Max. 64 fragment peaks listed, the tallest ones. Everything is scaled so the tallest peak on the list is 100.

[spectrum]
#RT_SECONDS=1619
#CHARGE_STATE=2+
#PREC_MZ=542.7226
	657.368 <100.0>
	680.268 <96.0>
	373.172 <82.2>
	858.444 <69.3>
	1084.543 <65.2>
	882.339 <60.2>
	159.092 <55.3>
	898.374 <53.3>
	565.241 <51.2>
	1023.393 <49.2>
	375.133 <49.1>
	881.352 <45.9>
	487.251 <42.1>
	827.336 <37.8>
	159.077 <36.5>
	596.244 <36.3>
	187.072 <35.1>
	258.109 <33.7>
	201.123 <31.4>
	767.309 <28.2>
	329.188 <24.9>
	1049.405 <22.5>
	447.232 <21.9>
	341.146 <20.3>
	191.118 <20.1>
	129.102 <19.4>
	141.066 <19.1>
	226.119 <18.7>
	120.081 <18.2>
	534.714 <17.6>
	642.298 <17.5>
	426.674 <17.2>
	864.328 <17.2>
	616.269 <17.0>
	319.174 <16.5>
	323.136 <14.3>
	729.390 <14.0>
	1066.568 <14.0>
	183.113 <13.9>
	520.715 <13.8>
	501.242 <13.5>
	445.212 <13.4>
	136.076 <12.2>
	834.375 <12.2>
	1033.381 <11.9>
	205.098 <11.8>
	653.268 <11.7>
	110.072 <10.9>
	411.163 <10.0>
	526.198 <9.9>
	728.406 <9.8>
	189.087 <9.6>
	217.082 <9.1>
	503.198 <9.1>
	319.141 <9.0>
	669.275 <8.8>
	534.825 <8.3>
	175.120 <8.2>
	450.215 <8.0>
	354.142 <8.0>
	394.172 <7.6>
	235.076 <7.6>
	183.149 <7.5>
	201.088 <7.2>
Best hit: GEAFDGARDM[Oxidation], strong
Mods: oxidation on M10; Elemental formula: C43H65N13O18S; Precursor error: +1.4 ppm; Explained intensity: 28%; Bonds covered: 4 of 9; Precursor neutral mass: 1083.431 Da; Order not shown by the fragments: G1-E2, G6-M10
Assignments: 680.268 y6 | 898.374 y8 | 565.241 y5 | 881.352 y8-NH3 | 827.336 y7 | 159.077 a2 | 187.072 b2 | 258.109 b3 | 120.081 imm. F | 616.269 y6-CH4SO | 501.242 y5-CH4SO | 834.375 y8-CH4SO | 394.172 b8-NH3^2
Likely also present: SEHGGGAGNNW (2+), giving 205.098 y1 | 217.082 b2 | 319.141 y2 | 354.142 b3 | 411.163 b4 | 596.244 b7 | 653.268 b8 | 767.309 b9

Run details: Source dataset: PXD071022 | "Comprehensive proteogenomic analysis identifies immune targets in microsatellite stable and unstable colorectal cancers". The specimen is from Homo sapiens. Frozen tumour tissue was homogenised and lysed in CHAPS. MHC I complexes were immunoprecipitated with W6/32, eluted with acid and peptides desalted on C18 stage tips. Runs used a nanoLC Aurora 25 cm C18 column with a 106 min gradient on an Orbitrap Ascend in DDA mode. The peptides were measured without protease digestion. Acquired on Orbitrap Ascend.